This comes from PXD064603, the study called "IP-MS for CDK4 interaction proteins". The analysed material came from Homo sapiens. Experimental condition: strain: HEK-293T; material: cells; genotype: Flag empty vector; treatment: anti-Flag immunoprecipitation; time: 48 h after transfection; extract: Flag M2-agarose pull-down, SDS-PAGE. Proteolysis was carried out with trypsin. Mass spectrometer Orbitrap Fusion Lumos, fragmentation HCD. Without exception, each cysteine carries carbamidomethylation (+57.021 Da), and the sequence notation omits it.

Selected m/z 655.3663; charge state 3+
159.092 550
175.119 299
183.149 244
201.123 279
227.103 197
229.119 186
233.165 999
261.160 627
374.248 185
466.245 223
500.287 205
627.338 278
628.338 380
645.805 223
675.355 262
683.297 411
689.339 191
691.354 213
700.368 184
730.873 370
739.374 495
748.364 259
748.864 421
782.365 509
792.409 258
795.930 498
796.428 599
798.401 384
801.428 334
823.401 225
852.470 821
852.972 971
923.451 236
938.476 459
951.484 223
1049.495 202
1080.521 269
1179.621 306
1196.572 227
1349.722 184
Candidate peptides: {"FLLLQGLVEKEIDYQR": "99%"}
PTMs: none | Molecular formula: C91H146N22O26 | Calculated monoisotopic mass: 1963.0779 Da | Mass error: -0.4 ppm | Share of listed intensity explained: 56% | Bond coverage: 10 of 15 | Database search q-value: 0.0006
Assignments: 175.119: y1 | 466.245: y3 | 823.401: y6 | 951.484: y7 | 1080.521: y8 | 1179.621: y9 | 1349.722: y11 | 675.355: y11^2 | 739.374: y12^2 | 795.930: y13^2 | 852.470: y14^2 | 261.160: b2 | 374.248: b3 | 730.873: y12-NH3^2 | 233.165: a2 | 201.123: internal-VE-CO | 229.119: internal-VE | 796.428: y13^2 iso1 | 852.972: y14^2 iso1